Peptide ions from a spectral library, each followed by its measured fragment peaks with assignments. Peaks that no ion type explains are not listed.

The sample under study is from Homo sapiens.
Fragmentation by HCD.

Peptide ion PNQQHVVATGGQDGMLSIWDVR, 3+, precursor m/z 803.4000
110.072: 0.12 <immonium H>
159.092: 0.20 <immonium W>
173.128: 0.04 <int(LS-CO)>
175.119: 0.17 <y1>
201.123: 0.04 <int(LS)>
212.103: 0.09 <b2>
243.109: 0.05 <int(NQ)>
274.187: 0.77 <y2>
301.114: 0.05 <int(GQD)>
303.143: 0.07 <b5^2+>
304.095: 0.03 <int(DGM)>
340.162: 0.06 <b3>
344.157: 0.05 <int(TGGQ)>
352.677: 0.14 <b6^2+>
358.135: 0.06 <int(GGQD)>
389.215: 0.14 <y3>
402.212: 0.08 <b7^2+>
415.200: 0.04 <int(IWD)>
437.730: 0.09 <b8^2+>
468.220: 0.07 <b4>
479.249: 0.05 <b9-H2O^2+>
488.255: 0.04 <b9^2+>
516.766: 0.03 <b10^2+>
545.278: 0.04 <b11^2+>
575.294: 0.39 <y4>
605.279: 0.24 <b5>
609.304: 0.09 <b12^2+>
651.319: 0.03 <y11-H2O^2+>
657.813: 0.05 <b13-H2O^2+>
658.312: 0.06 <b13-H2O^2+ isotope>
666.818: 0.15 <b13^2+>
676.354: 0.06 <a6>
686.819: 0.13 <b14-NH3^2+>
687.320: 0.13 <b6-NH3>
688.379: 0.26 <y5>
695.328: 0.26 <b14^2+>
704.347: 0.32 <b6>
751.848: 0.04 <b15-H2O^2+>
752.340: 0.05 <b15-NH3^2+>
760.849: 0.06 <b15^2+>
761.351: 0.07 <b15^2+ isotope>
775.409: 1.00 <y6>
786.387: 0.06 <b7-NH3>
851.906: 0.04 <b17-H2O^2+>
852.402: 0.05 <b17-H2O^2+ isotope>
857.432: 0.03 <b8-NH3>
874.453: 0.22 <b8>
888.494: 0.67 <y7>
957.493: 0.06 <b9-H2O>
975.502: 0.09 <b9>
1019.535: 0.14 <y8>
1032.520: 0.05 <b10>
1076.556: 0.35 <y9>
1089.540: 0.08 <b11>
1191.582: 0.31 <y10>
1217.595: 0.05 <b12>
1319.633: 0.03 <y11>
1376.657: 0.04 <y12>
1389.659: 0.04 <b14>
1433.683: 0.08 <y13>
1534.734: 0.03 <y14>
Probability: 0.99

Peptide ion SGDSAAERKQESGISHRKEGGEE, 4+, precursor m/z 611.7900
102.055: 0.07 <immonium E>
110.072: 0.02 <immonium H>
117.066: 0.28 <a2>
130.050: 0.04 <y1-H2O>
145.061: 0.57 <b2>
148.061: 0.17 <y1>
159.077: 0.03 <int(SA)>
175.072: 0.03 <int(DS-CO)>
203.066: 0.06 <int(DS)>
242.078: 0.05 <b3-H2O>
259.093: 0.05 <y2-H2O>
260.088: 0.38 <b3>
329.109: 0.05 <b4-H2O>
347.120: 0.11 <b4>
373.135: 0.02 <y4-H2O>
400.146: 0.06 <b5-H2O>
418.158: 0.05 <b5>
471.227: 0.04 <y8^2+>
514.743: 0.03 <y9^2+>
515.749: 0.07 <b10^2+>
547.021: 0.17 <y20^4+>
547.272: 0.13 <y20^4+ isotope>
571.279: 0.05 <y10^2+>
575.779: 0.14 <y21^4+>
576.029: 0.18 <y21^4+ isotope>
590.032: 0.13 <y22^4+>
590.284: 0.09 <y22^4+ isotope>
599.794: 0.03 <y11^2+>
607.289: 0.30 <prec-H2O^4+>
607.538: 0.38 <prec-NH3^4+>
609.642: 0.16 <y16^3+>
643.311: 0.10 <y12^2+>
652.656: 0.18 <y17^3+>
676.336: 0.68 <y18^3+>
700.015: 0.62 <y19^3+>
707.832: 0.06 <y13^2+>
729.025: 1.00 <y20^3+>
763.350: 0.03 <y14-NH3^2+>
766.368: 0.17 <b22^3+>
767.368: 0.84 <y21^3+>
771.862: 0.04 <y14^2+>
772.366: 0.05 <y14^2+ isotope>
786.375: 0.37 <y22^3+>
835.908: 0.03 <y15^2+>
902.432: 0.03 <b9>
1028.475: 0.04 <y9>
Probability: 0.99